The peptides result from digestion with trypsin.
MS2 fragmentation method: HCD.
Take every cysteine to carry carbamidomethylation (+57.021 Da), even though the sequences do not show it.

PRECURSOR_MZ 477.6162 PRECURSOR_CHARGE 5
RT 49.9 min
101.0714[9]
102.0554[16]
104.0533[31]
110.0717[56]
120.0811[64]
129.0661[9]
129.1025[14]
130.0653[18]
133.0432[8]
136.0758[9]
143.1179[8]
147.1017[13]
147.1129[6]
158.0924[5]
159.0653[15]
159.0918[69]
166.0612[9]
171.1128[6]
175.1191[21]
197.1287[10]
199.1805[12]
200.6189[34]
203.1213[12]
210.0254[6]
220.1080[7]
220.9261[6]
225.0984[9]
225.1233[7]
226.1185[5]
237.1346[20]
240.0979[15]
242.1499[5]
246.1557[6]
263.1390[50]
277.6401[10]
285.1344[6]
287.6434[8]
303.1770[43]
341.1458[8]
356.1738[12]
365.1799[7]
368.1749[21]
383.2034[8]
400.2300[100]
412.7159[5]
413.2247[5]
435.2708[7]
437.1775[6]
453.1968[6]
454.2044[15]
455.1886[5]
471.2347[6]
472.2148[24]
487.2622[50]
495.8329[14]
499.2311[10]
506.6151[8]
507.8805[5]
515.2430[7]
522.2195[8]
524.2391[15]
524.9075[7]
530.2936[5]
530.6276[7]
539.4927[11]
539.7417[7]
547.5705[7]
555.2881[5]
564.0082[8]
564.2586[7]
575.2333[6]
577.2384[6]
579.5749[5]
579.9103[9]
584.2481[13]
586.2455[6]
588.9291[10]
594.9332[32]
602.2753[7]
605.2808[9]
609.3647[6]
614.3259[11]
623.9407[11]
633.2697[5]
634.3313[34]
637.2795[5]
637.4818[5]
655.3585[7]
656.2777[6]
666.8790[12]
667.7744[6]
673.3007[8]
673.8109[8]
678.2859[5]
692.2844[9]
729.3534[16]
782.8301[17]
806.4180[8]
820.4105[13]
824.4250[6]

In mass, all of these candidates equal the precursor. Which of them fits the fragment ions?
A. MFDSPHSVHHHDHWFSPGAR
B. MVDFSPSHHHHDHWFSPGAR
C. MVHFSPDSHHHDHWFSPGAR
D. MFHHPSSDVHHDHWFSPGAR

Option C. Matched ions (b and y): 14 for A, 15 for B, 20 for C and 14 for D.

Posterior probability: 99%
Fragment assignments: [(101.0714, "GA-CO internal"), (104.0533, "imm M"), (110.0717, "imm H"), (120.0811, "imm F"), (129.0661, "GA internal"), (158.0924, "y1-NH3"), (159.0918, "imm W"), (175.1191, "y1"), (200.6189, "y4^2"), (203.1213, "a2"), (225.0984, "SH internal"), (226.1185, "PGA internal"), (237.1346, "VH internal"), (246.1557, "y2"), (285.1344, "HF internal"), (303.1770, "y3"), (368.1749, "b3"), (383.2034, "y4-NH3"), (400.2300, "y4"), (437.1775, "PDSH internal"), (471.2347, "VHFS internal"), (487.2622, "y5"), (515.2430, "b4"), (522.2195, "b13^3"), (524.2391, "y13^3"), (584.2481, "b14^3"), (594.9332, "y15^3"), (602.2753, "b5"), (605.2808, "y10^2"), (623.9407, "y16^3"), (633.2697, "b15^3"), (634.3313, "y6"), (673.8109, "y11^2"), (782.8301, "b13^2"), (820.4105, "y7")]